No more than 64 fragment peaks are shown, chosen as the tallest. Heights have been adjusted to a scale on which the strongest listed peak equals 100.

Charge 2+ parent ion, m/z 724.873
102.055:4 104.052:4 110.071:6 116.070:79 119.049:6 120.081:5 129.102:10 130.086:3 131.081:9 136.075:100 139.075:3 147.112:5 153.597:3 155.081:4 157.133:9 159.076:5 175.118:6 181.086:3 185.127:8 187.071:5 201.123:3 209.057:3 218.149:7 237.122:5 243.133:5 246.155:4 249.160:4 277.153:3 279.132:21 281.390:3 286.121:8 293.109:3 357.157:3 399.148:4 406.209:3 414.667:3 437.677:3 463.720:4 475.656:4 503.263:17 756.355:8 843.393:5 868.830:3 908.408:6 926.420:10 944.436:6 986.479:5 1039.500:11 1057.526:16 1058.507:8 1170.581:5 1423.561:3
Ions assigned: 136.075 (imm. Y), 116.070 (y1), 279.132 (y2), 1057.526 (b10), 157.133 (a2), 756.355 (b7), 185.127 (b2), 944.436 (b9), 110.071 (imm. H), 843.393 (b8), 249.160 (int(LY-CO)), 463.720 (b9-H2O++), 277.153 (int(LY))
Interpretation: LAGYDVHSTILYP
How sure: 99%
Could also be: nothing close
Mods: none
Molecular formula: C68H101N15O20
Calculated mass: 1447.7347 Da
Cleavages seen: 7 of 12
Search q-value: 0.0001
Protein: Adenine phosphoribosyltransferase (apt, A0A0K2G9E4)
Order not shown by the fragments: L1-A2, G3-H7

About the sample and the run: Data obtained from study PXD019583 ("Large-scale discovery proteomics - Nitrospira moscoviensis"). Taxon: Nitrospira moscoviensis. Conditions of this sample: run type: fraction series; strain: M-1; genome: NZ_CP011801.1; material: cells; medium: NOB mineral salts medium with nitrite; setting: membrane bioreactor, steady state; extract: soluble protein fraction, high pH reversed-phase fractionated; fraction: high pH fraction 4. Protein cleavage by trypsin. Mass spectrometer: Q Exactive.